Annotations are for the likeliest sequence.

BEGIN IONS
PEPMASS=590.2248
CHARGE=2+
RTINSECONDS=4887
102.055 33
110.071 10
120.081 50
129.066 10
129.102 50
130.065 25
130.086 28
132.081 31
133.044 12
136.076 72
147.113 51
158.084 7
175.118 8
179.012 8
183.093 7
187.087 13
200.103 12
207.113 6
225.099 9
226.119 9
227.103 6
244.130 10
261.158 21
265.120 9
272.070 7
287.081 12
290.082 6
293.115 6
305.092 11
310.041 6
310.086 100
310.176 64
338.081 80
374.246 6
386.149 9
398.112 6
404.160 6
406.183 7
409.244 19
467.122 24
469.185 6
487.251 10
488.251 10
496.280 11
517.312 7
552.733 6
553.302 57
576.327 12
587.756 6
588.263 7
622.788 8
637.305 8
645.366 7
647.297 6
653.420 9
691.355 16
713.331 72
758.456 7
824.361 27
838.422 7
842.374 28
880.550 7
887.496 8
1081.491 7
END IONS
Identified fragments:
ion	m/z
y1 +K	147.11
y2 +Y	310.18
y3 +V	409.24
y4 +S	496.28
y5 +G	553.30
y6 +C[Carbamidomethyl]	713.33
y7 +E	842.37
b2 +C[Trioxidation]W	338.08
b3 +E	467.12
y1-H2O	129.10
y1-NH3	130.09
y7-H2O	824.36
a2	310.09
internal-GSV-H2O	226.12
internal-GSV	244.13
internal-EC[Carbamidomethyl]-H2O	272.07
internal-C[Carbamidomethyl]GS-H2O	287.08
internal-EC[Carbamidomethyl]	290.08
internal-C[Carbamidomethyl]GS	305.09
internal-C[Carbamidomethyl]GSV	404.16
imm(E)	102.06
imm(C(cam))	133.04
imm(Y)	136.08
Best hit: C[Trioxidation]WEC[Carbamidomethyl]GSVYK, high, 85%
Formula: C49H70N12O18S2
Precursor mass error: -1.9 ppm
Share of listed intensity explained: 65%
Organism: Saccharomyces cerevisiae
Observed mass: 1178.435 Da
Residues the ladder does not order: C1-W2

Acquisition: Sample species: Saccharomyces cerevisiae. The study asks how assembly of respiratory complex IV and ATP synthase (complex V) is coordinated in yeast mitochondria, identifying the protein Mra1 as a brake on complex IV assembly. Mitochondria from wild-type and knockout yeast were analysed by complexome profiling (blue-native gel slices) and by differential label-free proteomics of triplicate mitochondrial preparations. Sample details: material: mitochondria. The enzyme used for digestion was trypsin. The experiment used Orbitrap Exploris 480 as its mass spectrometer.